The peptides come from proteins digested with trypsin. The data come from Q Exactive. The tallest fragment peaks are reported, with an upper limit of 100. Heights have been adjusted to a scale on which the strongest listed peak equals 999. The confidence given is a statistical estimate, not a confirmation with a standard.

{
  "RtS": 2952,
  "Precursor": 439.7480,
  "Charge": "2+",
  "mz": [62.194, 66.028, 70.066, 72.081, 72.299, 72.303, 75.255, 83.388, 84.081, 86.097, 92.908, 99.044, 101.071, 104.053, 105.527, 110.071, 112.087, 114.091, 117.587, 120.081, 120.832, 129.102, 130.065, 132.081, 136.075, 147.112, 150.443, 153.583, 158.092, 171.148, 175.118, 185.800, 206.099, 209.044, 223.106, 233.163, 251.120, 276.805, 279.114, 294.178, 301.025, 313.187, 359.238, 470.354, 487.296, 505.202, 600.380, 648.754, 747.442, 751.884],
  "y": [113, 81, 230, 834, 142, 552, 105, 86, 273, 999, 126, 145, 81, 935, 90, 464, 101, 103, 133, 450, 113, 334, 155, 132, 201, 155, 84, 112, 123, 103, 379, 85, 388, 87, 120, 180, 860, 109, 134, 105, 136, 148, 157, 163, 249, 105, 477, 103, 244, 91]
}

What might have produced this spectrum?
* MFLQAIR: very high

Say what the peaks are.
86.097 is imm. L/I, 101.071 is imm. Q, 104.053 is imm. M, 112.087 is imm. R-NH3, 120.081 is imm. F, 158.092 is y1-NH3, 175.118 is y1, 251.120 is a2, 279.114 is b2, 313.187 is internal LQA, 359.238 is y3, 487.296 is y4, 600.380 is y5, 747.442 is y6

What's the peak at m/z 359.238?
m/z: 359.238 | Ion: y3 | Description: the last 3 residues (AIR), charge 1+

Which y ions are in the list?
y1, y3, y4, y5 and y6.

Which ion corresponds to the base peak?
The annotation at m/z 86.097 is imm. L/I, which stands for the immonium ion of leucine or isoleucine.

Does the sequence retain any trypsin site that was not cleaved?
No missed sites.